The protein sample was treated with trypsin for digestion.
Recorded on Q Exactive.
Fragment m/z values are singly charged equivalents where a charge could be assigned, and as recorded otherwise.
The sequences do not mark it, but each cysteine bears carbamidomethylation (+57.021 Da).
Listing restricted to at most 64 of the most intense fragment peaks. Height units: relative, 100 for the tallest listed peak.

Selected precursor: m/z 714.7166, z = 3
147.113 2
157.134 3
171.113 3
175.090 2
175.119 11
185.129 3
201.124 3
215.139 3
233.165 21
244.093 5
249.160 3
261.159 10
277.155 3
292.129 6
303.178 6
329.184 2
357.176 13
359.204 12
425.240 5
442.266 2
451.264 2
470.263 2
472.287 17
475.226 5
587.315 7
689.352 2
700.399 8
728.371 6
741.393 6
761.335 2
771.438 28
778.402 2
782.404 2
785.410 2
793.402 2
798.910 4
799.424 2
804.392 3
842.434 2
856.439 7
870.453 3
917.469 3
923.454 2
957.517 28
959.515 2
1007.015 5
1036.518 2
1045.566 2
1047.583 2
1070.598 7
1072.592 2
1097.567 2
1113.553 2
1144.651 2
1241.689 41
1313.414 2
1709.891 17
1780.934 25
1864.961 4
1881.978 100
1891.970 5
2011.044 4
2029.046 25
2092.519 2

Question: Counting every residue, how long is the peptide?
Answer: 17 amino acid residues.

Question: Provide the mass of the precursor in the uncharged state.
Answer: It is 2141.128 Da, since (m/z − 1.00728) × 3 gives that value.

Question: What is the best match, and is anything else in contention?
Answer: IFTAIDRLDQLQNYYIR (99%)

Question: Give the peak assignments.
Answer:
175.119 → y1
451.264 → y3
728.371 → y5
856.439 → y6
1097.567 → y8
741.393 → y11^2
798.910 → y12^2
1709.891 → y13
1780.934 → y14
1881.978 → y15
2029.046 → y16
261.159 → b2
1045.566 → b9
587.315 → b10^2
1864.961 → y15-NH3
2011.044 → y16-H2O
233.165 → a2
157.134 → internal-AI-CO
185.129 → internal-AI
244.093 → internal-DQ
249.160 → internal-YI-CO
277.155 → internal-YI
357.176 → internal-LDQ
470.263 → internal-LDQL